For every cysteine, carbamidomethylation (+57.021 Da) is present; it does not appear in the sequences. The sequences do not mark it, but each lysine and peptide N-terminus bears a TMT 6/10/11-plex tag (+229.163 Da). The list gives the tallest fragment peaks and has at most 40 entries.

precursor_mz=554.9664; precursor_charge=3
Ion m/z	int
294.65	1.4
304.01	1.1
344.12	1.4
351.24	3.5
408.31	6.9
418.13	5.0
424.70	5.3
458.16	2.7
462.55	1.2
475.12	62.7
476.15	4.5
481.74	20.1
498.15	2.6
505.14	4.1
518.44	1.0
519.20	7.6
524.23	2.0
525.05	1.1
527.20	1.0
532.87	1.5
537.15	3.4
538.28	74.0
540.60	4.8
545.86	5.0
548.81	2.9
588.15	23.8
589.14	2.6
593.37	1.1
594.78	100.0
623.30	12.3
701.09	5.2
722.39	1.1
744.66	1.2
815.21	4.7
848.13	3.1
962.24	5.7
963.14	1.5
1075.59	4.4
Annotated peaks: 418.13 y3 +NER | 475.12 y4 +G | 588.15 y5 +L | 701.09 y6 +L | 351.24 y6++ | 848.13 y7 +F | 424.70 y7++ | 815.21 b4 | 962.24 b5 +F | 481.74 b5++ | 1075.59 b6 +L | 538.28 b6++ | 594.78 b7++ +L | 623.30 b8++ +G | 458.16 y4-NH3 | 548.81 parent-H2O+++ | 476.15 y4 13C | 589.14 y5 13C | 963.14 b5 13C
Proposed peptides:
1. FFYQFLLGNER (confidence 99%)
Mods: only the fixed ones | Formula: C78[13C]4H116N17[15N]O19 | Precursor error: +0.3 ppm | Explained intensity: 87% | Bond coverage: 5 of 10 | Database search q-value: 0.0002 | Neutral mass: 1661.877 Da

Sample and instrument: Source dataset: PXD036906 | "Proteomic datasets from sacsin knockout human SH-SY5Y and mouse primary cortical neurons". Taxon: Mus musculus. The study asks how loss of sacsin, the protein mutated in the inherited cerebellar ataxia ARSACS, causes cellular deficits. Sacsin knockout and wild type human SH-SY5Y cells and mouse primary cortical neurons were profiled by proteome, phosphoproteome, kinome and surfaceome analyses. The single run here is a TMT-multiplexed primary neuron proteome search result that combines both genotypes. Protease for the digest: trypsin. The experiment used CID for fragmentation. The fragment scans are low resolution (about ±0.5 m/z).